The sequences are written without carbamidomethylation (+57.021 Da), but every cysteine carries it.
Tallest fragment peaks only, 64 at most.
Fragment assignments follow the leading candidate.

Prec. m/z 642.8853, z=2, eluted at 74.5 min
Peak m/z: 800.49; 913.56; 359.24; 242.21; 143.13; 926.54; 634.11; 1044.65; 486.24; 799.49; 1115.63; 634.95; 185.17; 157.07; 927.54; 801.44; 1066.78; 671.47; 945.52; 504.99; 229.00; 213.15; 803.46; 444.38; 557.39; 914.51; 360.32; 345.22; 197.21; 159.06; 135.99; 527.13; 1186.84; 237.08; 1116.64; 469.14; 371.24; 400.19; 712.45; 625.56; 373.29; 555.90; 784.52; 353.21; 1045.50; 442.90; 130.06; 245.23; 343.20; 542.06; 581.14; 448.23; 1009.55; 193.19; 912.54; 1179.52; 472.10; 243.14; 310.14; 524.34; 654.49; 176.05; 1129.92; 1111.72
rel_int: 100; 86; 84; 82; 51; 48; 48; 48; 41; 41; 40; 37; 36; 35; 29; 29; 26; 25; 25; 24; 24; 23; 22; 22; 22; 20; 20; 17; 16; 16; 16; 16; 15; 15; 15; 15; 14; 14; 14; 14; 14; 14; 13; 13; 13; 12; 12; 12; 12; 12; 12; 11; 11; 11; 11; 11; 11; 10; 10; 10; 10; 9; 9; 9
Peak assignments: 359.24 (y3) | 799.49 (y7) | 371.24 (b3) | 486.24 (b4) | 712.45 (b6) | 926.54 (b8) | 157.07 (y1-H2O) | 1009.55 (y9-H2O) | 1111.72 (y10-NH3) | 353.21 (b3-H2O) | 469.14 (b4-NH3) | 343.20 (a3) | 634.11 (precursor-H2O^2) | 360.32 (y3 M+1) | 927.54 (b8 M+1)
Assignment: RTLDLLVDLAR
Probability correct: 99%
Modifications: none
Formula: C56H101N17O17
Theoretical neutral mass: 1283.7561 Da
Share of listed intensity explained: 28%
Backbone bonds with an ion: 4 of 10
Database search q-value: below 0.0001
Organism: Mycolicibacterium smegmatis
Order not shown by the fragments: R1-L3, V7-D8, L9-R11

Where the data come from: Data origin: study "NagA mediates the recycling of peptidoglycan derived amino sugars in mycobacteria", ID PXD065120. The sample was obtained from Mycolicibacterium smegmatis. Sample conditions: material: whole cells; medium: Middlebrook 7H9; time: mid-exponential phase (OD600 0.8); genotype: nagA deletion mutant. Protease: trypsin. Instrument: Orbitrap Fusion. Low-resolution MS/MS; allow 0.5 m/z on fragment masses.